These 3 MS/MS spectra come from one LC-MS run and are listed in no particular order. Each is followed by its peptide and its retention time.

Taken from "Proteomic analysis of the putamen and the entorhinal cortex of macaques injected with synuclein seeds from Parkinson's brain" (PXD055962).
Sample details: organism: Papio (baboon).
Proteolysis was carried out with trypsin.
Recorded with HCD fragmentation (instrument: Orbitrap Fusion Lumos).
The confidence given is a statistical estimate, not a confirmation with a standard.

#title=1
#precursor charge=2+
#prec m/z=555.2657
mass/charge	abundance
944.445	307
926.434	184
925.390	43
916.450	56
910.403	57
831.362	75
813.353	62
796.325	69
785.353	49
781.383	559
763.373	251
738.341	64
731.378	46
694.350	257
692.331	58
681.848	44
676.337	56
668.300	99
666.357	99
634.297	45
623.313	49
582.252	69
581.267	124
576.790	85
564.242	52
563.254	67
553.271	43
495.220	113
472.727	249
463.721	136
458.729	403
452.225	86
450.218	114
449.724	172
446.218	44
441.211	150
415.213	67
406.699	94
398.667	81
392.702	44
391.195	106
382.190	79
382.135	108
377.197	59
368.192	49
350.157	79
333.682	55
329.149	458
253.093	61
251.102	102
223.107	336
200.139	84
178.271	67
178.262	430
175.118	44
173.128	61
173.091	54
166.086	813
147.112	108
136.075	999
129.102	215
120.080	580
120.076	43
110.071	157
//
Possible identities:
#1 AKHDELSYF, very high
Matched peaks: 136.075 -> imm Y, 166.086 -> y1, 120.080 -> imm F, 781.383 -> b7, 329.149 -> y2, 223.107 -> internal-SY-CO, 944.445 -> b8, 694.350 -> b6, 763.373 -> b7-H2O, 472.727 -> b8^2, 926.434 -> b8-H2O, 110.071 -> imm H, 463.721 -> b8-H2O^2, 581.267 -> b5, 495.220 -> internal-HDEL, 382.135 -> internal-HDE, 391.195 -> b7^2, 251.102 -> internal-SY, 666.357 -> a6, 452.225 -> b4, 200.139 -> b2, 382.190 -> b7-H2O^2, 563.254 -> b5-H2O, 253.093 -> internal-HD, 676.337 -> b6-H2O, 916.450 -> a8, 564.242 -> b5-NH3, 553.271 -> a5
RT (min): 36.7

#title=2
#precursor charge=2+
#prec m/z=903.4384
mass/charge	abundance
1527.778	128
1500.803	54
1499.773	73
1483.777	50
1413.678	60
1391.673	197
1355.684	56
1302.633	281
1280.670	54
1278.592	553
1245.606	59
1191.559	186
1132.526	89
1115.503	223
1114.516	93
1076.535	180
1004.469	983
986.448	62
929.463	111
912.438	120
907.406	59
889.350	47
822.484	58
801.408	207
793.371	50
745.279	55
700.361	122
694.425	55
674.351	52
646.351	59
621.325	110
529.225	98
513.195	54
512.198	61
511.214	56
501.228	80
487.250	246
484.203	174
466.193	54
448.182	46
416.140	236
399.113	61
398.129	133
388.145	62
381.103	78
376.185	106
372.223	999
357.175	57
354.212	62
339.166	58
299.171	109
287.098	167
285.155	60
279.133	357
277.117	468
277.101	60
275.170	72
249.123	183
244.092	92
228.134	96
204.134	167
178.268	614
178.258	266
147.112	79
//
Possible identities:
#1 FEVQGLQPNGDEMTLK, very high
Matched peaks: 1004.469 -> y9, 277.117 -> b2, 1302.633 -> y12, 416.140 -> internal-NGDE, 1115.503 -> y10-NH3, 249.123 -> a2, 287.098 -> internal-NGD, 621.325 -> y5, 299.171 -> internal-QGL, 376.185 -> b3, 1114.516 -> y10-H2O, 1132.526 -> y10, 147.112 -> y1, 285.155 -> internal-VQG, 1245.606 -> y11, 646.351 -> a6, 339.166 -> internal-EVQ-H2O, 357.175 -> internal-EVQ, 513.195 -> internal-PNGDE, 674.351 -> b6, 793.371 -> y7
RT (min): 58.8

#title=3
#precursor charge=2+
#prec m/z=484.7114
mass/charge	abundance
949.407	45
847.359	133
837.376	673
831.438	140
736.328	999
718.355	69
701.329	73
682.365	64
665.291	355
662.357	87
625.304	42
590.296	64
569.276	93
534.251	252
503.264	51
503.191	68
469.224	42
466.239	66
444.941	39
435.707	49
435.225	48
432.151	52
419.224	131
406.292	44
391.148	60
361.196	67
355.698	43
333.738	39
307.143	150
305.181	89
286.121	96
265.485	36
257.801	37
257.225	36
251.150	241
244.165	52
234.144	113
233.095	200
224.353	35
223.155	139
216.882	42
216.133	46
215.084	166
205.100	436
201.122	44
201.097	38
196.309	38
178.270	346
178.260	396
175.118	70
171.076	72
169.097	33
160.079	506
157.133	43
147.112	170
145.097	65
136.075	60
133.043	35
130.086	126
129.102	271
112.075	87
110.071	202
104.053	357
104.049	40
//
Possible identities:
#1 MTAMDNASK, very high
Matched peaks: 736.328 -> y7, 837.376 -> y8, 205.100 -> a2, 104.053 -> imm M, 665.291 -> y6, 129.102 -> y1-H2O, 534.251 -> y5, 233.095 -> b2, 147.112 -> y1, 215.084 -> b2-H2O, 419.224 -> y4, 130.086 -> y1-NH3, 234.144 -> y2, 286.121 -> b3-H2O, 305.181 -> y3, 432.151 -> internal-AMDN, 216.133 -> y2-H2O
Probably mixed in: HLQSPVC(+57.02)K/2 at m/z 484.75, with 251.150 -> b2, 307.143 -> y2, 466.239 -> b4, 503.264 -> y4, 590.296 -> y5, 662.357 -> b6, 718.355 -> y6, 831.438 -> y7
RT (min): 19.0